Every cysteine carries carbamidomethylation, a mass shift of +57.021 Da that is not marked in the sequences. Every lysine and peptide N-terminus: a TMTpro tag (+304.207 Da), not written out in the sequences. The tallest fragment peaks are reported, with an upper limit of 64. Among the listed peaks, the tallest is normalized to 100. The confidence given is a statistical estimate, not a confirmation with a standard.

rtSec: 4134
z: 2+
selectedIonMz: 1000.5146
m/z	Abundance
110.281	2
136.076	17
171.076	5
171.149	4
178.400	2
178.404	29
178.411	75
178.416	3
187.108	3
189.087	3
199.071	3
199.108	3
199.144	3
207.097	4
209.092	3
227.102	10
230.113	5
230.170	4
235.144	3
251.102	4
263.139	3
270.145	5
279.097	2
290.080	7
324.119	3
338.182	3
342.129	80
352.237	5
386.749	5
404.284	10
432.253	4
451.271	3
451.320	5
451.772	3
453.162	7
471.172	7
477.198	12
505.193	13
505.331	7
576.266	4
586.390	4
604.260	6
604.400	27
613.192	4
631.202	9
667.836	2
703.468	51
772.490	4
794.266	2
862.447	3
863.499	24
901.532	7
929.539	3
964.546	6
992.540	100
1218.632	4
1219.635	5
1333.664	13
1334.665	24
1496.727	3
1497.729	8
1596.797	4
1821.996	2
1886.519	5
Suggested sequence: VTVVCEPEDYVVVST
Reliability: secure, 99%
Chemical formula: C82[13C]7H143N17[15N]2O30S; Monoisotopic mass: 1999.0144 Da; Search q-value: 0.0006; Precursor neutral mass: 1999.015 Da; Cleavage: one end was not made by the enzyme; Order not shown by the fragments: P7-E8, S14-T15
Assigned peaks:
- b(6), 992.540
- internal-PED, 342.129
- b(4), 703.468
- b(3), 604.400
- b(5), 863.499
- imm(Y), 136.076
- b(9), 1333.664
- internal-PEDY, 505.193
- b(1), 404.284
- internal-EPED, 471.172
- b(2), 505.331
- internal-PEDYV, 604.260
- a(6), 964.546
- b(8) M+1, 1219.635
- y(2), 207.097
- b(3)-H2O, 586.390
- b(8), 1218.632
- b(10), 1496.727
- y(2)-H2O, 189.087
- internal-PED-H2O, 324.119

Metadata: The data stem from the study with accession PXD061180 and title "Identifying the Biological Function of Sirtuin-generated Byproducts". Biological source: Homo sapiens. Experimental condition: strain: HCT116; material: cell lysate; extract: soluble fraction after 48-58 °C heat gradient; multiplexed treatments: water control, O-acetyl-ADP-ribose, ADP-ribose, nicotinamide, NAD, AMP (1 mM each). Protein cleavage by trypsin. MS instrument: Orbitrap Fusion Lumos | fragmentation: HCD.